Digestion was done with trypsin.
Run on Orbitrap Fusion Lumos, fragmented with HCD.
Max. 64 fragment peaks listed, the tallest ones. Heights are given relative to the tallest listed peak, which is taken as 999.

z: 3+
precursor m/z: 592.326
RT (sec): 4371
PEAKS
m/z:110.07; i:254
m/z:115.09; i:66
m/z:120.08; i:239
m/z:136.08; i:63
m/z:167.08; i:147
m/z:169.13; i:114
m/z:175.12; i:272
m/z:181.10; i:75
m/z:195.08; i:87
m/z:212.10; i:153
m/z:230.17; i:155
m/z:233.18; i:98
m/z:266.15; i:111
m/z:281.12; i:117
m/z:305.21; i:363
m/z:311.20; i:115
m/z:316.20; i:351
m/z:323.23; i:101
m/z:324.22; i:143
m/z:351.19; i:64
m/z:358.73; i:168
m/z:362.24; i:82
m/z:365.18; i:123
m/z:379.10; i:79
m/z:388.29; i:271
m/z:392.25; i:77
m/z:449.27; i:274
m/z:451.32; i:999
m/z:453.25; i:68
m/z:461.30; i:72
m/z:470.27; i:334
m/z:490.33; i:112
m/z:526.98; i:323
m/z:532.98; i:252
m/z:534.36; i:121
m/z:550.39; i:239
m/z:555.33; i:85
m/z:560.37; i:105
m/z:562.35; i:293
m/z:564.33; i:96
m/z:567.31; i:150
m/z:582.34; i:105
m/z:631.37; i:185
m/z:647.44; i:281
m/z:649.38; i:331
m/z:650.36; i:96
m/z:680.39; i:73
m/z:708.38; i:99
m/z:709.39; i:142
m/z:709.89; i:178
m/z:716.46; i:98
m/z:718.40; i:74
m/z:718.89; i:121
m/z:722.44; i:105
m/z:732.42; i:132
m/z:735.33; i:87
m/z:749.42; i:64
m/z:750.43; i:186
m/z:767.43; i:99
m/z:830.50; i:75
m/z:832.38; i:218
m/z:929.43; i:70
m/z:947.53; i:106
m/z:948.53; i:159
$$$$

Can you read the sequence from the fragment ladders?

The 3+ precursor ion, m/z 592.326, has neutral mass 1773.956 Da.

In the y series, reading runs from the C-terminus and begins at water plus a proton (19.018):
y1 451.32: +432.30 = K(+304.21)
y2 550.39: +99.07 = V
y3 647.44: +97.05 = P
The gap from the last y ion to the whole peptide (MH+) is 1127.52, which corresponds to an unassigned stretch

From a start of one proton (1.007), the b ions read from the N-terminal end:
b1 362.24: +361.23 = G with the terminal +304.21
b2 449.27: +87.03 = S
b3 562.35: +113.08 = L/I
b4 649.38: +87.03 = S
b5 750.43: +101.05 = T

Joining the ladders at b 750.43 and y 647.44: 378.10 = an unassigned stretch

Together the steps give (tmtpro)-GSLST[gap 378.10]PVK(tmtpro), with each open stretch written as its mass. L is written for L/I.

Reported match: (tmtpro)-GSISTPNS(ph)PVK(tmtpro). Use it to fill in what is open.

- PNS(ph): calculated 378.094, observed 378.10
The peptide's calculated mass is 1773.952 Da.

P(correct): 99%
Ions assigned:
intact tag	305.21
y3++	324.22
y4-H3PO4++	358.73
b1+	362.24
internal PNS(ph)	379.10
b2+	449.27
y1+	451.32
a3+	534.36
y2+	550.39
b3+	562.35
b4-H2O+	631.37
y3+	647.44
b4+	649.38
y4-H3PO4+	716.46
a5+	722.44
b5-H2O+	732.42
b5+	750.43
y5-H3PO4+	830.50